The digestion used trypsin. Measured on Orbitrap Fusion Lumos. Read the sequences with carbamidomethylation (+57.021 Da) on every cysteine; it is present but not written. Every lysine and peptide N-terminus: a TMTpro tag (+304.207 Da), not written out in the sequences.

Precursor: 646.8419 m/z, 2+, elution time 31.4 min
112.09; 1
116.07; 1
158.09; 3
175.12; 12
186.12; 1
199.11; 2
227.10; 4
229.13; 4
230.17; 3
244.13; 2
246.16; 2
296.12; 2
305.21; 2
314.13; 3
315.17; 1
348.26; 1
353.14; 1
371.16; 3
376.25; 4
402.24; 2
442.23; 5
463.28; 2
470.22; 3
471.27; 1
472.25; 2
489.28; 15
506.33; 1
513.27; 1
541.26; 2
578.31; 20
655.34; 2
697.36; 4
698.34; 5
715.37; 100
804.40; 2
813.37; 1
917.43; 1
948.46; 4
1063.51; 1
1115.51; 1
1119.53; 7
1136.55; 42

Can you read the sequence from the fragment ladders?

Charge 2+ and m/z 646.8419 put the neutral mass of the precursor at 1291.669 Da.

y ladder as read from the C-terminus, with water plus a proton (19.018) as the base:
y1 175.12: +156.10 = R
y2 246.16: +71.04 = A
y4 402.24: +156.08 = perhaps G + V (order unknown)
y5 489.28: +87.04 = S
y7 715.37: +226.09 = perhaps E + P (order unknown)
y9 917.43: +202.06 = perhaps A + M, or D + S (order unknown)
From the final y ion to the full peptide (MH+): 375.25 = A with the terminal +304.21

b series, N-terminal residue first, counted from a proton (1.007):
b1 376.25: +375.24 = A with the terminal +304.21
b2 463.28: +87.03 = S
b3 578.31: +115.03 = D
b5 804.40: +226.09 = perhaps E + P (order unknown)
b7 948.46: +144.06 = perhaps G + S (order unknown)
From: last b ion; to: whole peptide (MH+ - H2O); difference: 326.21 = a gap, not read here

Between the cleavages of b 948.46 and y 402.24, by the precursor mass: 57.02 = G
Between the cleavages of b 948.46 and y 246.16, by the precursor mass: 99.06 = V

Together the steps give ASD<gap 226.09>SGVAR, with each open stretch written as its mass.

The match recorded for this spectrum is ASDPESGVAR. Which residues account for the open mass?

PE weighs 226.095, for the gap of 226.09.
The whole peptide comes to 1291.669 Da, against 1291.669 measured.

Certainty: 99%
Ions assigned:
Imm-R-NH3	112.09
y1-NH3+	158.09
y1+	175.12
internal PE-CO	199.11
internal PE	227.10
y2-NH3+	229.13
internal SGV	244.13
y2+	246.16
internal PES-H2O	296.12
cleaved tag	305.21
internal PES	314.13
internal SGVA	315.17
a1+	348.26
internal PESG	371.16
b1+	376.25
y4+	402.24
b2+	463.28
internal PESGV	470.22
y5-H2O+	471.27
y5-NH3+	472.25
y5+	489.28
internal PESGVA	541.26
b3+	578.31
y7-H2O+	697.36
y7-NH3+	698.34
y7+	715.37
b5+	804.40
y8-NH3+	813.37
y9+	917.43
b7+	948.46